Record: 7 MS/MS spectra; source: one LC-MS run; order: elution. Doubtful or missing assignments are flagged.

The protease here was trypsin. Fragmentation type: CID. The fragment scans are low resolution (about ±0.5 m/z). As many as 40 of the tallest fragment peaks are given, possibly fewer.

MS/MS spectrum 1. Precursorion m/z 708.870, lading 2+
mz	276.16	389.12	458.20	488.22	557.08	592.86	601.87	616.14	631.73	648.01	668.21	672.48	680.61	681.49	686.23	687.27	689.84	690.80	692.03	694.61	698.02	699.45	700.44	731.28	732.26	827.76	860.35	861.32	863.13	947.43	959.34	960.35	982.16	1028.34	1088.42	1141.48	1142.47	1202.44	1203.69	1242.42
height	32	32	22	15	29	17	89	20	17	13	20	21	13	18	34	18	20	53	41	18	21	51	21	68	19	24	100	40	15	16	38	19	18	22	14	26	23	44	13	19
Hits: {"TINEVEN[Deamidated]QVLTR": "85%", "TINEVENQ[Deamidated]VLTR": "15%"}
Formula: C59H101N17O23; Matched intensity: 70%; Bonds covered: 10 of 11
What each peak is for the leading candidate: 276.16 [y2 +TR], 389.12 [y3 +L], 488.22 [y4 +V], 616.14 [y5 +Q], 731.28 [y6 +N[Deamidated]], 860.35 [y7 +E], 959.34 [y8 +V], 1088.42 [y9 +E], 1202.44 [y10 +N], 601.87 [y10++], 458.20 [b4], 557.08 [b5 +V], 686.23 [b6 +E], 1028.34 [b9 +N[Deamidated]QV], 1141.48 [b10 +L], 1242.42 [b11 +T], 592.86 [y10-H2O++], 668.21 [b6-H2O], 699.45 [prec-H2O++], 687.27 [b6 iso1], 732.26 [y6 iso1], 861.32 [y7 iso1], 960.35 [y8 iso1], 1142.47 [b10 iso1]

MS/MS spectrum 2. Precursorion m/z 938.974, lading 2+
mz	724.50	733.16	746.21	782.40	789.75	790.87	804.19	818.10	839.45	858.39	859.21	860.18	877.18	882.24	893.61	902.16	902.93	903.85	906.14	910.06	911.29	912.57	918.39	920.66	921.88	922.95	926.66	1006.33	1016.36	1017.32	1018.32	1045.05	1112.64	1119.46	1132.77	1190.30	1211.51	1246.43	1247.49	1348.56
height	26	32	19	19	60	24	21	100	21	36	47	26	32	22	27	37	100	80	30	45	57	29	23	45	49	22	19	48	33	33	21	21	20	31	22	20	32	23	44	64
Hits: {"SSIQITGALEDQMN[Deamidated]QLK": "30%", "SSIQITGALEDQ[Deamidated]MNQLK": "25%", "SSIQITGALEDQMNQ[Deamidated]LK": "20%"}
What each peak is for the leading candidate: 877.18 [y7], 1006.33 [y8 +E], 1119.46 [y9 +L], 1247.49 [y11 +GA], 1348.56 [y12 +T]

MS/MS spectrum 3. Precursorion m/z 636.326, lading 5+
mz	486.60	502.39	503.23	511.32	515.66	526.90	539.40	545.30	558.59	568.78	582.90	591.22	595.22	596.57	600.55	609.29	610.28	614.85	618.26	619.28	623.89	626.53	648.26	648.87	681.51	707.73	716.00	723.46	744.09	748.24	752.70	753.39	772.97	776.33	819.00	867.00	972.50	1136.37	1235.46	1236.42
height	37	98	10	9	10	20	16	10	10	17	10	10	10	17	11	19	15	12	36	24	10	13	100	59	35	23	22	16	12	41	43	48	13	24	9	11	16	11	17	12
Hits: {"YASIC[Carbamidomethyl]QQN[Deamidated]GIVPIVEPEILPDGDHDLKR": "65%", "YASIC[Carbamidomethyl]Q[Deamidated]QNGIVPIVEPEILPDGDHDLKR": "15%", "YASIC[Carbamidomethyl]QQ[Deamidated]NGIVPIVEPEILPDGDHDLKR": "10%"}
What each peak is for the leading candidate: 526.90 [y9++], 753.39 [y13++], 867.00 [y15++ +VE], 972.50 [y17++ +PI], 681.51 [y18+++ +V], 595.22 [b5], 1136.37 [b10], 1235.46 [b11 +V], 618.26 [b11++], 772.97 [b14++ +PIV], 723.46 [b6 or b13++], 1236.42 [b11 iso1]

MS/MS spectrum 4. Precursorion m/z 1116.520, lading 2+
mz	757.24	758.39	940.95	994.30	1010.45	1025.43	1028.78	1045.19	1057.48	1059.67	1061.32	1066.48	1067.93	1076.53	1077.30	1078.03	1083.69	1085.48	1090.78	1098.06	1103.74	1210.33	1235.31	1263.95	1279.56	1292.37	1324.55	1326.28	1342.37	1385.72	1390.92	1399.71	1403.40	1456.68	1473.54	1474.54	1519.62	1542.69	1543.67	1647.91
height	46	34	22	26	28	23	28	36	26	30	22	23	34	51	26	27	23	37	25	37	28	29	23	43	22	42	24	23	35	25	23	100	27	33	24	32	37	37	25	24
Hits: {"NDLQ[Deamidated]LQVQSEADSLADAEER": "40%", "N[Deamidated]DLQLQVQSEADSLADAEER": "10%", "NDLQLQ[Deamidated]VQSEADSLADAEER": "5%"}
What each peak is for the leading candidate: 1076.53 [y10], 1292.37 [y12 +SE], 1519.62 [y14 +VQ], 1647.91 [y15 +Q], 1059.67 [y19++], 1342.37 [b12], 1542.69 [b14 +SL], 1010.45 [b9-NH3], 1324.55 [b12-H2O], 1543.67 [b14 iso1]

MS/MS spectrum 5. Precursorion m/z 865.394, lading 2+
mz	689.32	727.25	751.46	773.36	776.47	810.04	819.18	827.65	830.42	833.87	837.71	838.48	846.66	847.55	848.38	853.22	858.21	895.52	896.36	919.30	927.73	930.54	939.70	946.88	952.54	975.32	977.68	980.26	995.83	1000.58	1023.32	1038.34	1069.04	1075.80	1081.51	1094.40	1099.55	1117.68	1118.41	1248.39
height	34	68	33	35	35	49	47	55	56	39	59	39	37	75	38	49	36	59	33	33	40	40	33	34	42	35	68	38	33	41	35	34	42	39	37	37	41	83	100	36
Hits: {"VADECIQIMGGMGFMK": "55%"}
What each peak is: 727.25 [y7], 858.21 [y8 +M], 1099.55 [y10 +QI], 1117.68 [b11]

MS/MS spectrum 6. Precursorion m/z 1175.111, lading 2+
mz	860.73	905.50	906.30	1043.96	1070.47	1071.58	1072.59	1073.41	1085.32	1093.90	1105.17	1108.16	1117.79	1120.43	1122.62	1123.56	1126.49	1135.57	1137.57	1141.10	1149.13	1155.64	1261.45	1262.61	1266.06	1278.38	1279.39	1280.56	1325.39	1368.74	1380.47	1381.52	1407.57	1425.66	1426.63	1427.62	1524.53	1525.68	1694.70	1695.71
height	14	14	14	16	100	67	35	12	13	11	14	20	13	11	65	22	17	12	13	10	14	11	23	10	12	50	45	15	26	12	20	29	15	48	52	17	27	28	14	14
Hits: {"NFYGGN[Deamidated]GIVGAQVPLGAGIALAC[Carbamidomethyl]K via the M+1 peak": "70%"}
What each peak is: 1070.47 [y11], 1368.74 [y14 +AQV], 1425.66 [y15 +G], 1524.53 [y16 +V], 1694.70 [y18 +GI], 905.50 [y19++ +N[Deamidated]], 1043.96 [y22++ +YGG], 1278.38 [b13], 906.30 [b9-NH3], 1261.45 [b13-NH3], 1071.58 [y11 iso1], 1262.61 [b13-NH3 iso1], 1279.39 [b13 iso1], 1426.63 [y15 iso1], 1525.68 [y16 iso1], 1695.71 [y18 iso1]

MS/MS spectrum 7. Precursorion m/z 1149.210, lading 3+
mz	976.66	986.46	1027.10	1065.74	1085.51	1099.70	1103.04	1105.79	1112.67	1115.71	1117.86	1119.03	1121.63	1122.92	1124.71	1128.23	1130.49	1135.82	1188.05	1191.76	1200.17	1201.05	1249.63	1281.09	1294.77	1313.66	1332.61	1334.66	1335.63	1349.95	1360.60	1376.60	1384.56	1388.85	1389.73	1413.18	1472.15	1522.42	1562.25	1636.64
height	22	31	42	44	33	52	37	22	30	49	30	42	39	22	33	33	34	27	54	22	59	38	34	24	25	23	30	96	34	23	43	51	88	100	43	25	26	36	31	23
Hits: no peptide assigned